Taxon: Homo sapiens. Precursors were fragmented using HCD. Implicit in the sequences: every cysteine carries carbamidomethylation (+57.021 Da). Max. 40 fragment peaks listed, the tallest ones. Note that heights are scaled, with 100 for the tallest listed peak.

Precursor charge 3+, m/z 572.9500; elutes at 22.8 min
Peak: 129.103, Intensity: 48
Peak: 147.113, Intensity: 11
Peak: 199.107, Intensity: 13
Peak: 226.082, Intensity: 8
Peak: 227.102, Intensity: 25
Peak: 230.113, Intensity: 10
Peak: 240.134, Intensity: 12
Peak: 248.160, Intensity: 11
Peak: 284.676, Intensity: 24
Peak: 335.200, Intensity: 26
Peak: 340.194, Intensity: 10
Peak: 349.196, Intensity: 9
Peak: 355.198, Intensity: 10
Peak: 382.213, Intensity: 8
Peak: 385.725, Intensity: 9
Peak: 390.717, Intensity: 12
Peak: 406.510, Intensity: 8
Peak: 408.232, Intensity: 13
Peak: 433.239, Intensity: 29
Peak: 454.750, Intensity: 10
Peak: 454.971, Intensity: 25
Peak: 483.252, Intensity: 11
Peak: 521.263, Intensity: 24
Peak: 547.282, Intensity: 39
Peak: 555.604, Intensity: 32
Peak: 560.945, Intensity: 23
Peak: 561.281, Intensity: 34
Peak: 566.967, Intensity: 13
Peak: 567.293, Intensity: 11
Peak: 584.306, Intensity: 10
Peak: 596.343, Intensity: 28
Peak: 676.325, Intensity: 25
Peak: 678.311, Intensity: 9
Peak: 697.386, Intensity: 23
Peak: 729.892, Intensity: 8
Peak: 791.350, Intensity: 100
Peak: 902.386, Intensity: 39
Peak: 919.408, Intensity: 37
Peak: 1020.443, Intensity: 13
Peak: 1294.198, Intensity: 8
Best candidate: PEKGALTTQDENGQTK
ID confidence: confident
Protein: A-kinase anchor protein 8-like (AKAP8L, Q9ULX6)
Protein positions: 347-362
Species: Homo sapiens
Precursor neutral mass: 1715.828 Da
Peaks accounted for:
129.103  y1-H2O
147.113  y1
199.107  a2
227.102  b2
230.113  int(TQ)
248.160  y2
340.194  b7-H2O(2+)
349.196  b7(2+)
355.198  b3
390.717  b8-H2O(2+)
433.239  y4
483.252  b5
521.263  b10(2+)
547.282  y5
596.343  b6
676.325  y6
697.386  b7
791.350  y7
902.386  y8-NH3
919.408  y8